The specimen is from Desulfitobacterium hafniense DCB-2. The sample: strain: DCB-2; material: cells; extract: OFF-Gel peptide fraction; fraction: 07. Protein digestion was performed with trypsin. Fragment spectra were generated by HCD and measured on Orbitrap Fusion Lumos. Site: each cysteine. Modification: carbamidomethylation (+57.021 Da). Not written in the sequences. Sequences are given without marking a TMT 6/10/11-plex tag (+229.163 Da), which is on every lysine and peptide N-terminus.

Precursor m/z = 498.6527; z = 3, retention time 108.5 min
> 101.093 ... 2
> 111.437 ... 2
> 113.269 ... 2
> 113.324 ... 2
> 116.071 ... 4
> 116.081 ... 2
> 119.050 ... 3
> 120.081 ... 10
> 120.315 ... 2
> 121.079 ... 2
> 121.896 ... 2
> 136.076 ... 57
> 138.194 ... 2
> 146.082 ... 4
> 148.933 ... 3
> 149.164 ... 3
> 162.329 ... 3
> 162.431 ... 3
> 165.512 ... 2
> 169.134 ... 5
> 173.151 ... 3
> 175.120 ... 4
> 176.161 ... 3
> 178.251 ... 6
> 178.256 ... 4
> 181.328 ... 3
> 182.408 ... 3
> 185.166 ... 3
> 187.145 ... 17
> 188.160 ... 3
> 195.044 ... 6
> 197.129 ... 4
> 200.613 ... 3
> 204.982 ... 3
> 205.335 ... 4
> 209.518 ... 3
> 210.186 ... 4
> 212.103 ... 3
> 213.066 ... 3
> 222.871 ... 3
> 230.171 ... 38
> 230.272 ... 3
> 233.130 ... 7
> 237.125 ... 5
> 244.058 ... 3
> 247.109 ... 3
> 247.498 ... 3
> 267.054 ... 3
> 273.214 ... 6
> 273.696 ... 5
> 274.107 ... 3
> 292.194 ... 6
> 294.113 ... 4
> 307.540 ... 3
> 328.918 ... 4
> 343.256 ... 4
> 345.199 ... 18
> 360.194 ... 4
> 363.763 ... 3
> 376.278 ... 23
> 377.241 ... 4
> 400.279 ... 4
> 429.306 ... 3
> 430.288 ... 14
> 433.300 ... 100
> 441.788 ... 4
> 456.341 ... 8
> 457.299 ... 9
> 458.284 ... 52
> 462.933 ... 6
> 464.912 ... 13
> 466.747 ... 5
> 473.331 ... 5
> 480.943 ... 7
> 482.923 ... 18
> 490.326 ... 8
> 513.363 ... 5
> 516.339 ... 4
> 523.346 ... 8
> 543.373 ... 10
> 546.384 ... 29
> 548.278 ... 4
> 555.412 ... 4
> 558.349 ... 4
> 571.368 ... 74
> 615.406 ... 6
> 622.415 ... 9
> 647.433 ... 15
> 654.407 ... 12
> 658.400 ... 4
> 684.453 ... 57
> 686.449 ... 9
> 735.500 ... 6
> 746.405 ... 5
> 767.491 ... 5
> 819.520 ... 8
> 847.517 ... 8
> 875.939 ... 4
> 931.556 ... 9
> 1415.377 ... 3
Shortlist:
1. DLILYTIGK: 99%
Molecular formula: C65[13C]8H122N12[15N]2O18 | Theoretical neutral mass: 1492.9271 Da | Protein match: 3-isopropylmalate dehydratase large subunit (leuC, Q24XT4) | Position in protein: 178-186 | Species: Desulfitobacterium hafniense | Neutral mass: 1492.936 Da
Assigned peaks: 136.08 imm(Y), 230.17 intact tag, 273.70 y3²⁺, 345.20 b1, 376.28 y1, 430.29 a2, 433.30 y2, 458.28 b2, 543.37 a3, 546.38 y3, 571.37 b3, 647.43 y4, 684.45 b4, 819.52 a5, 847.52 b5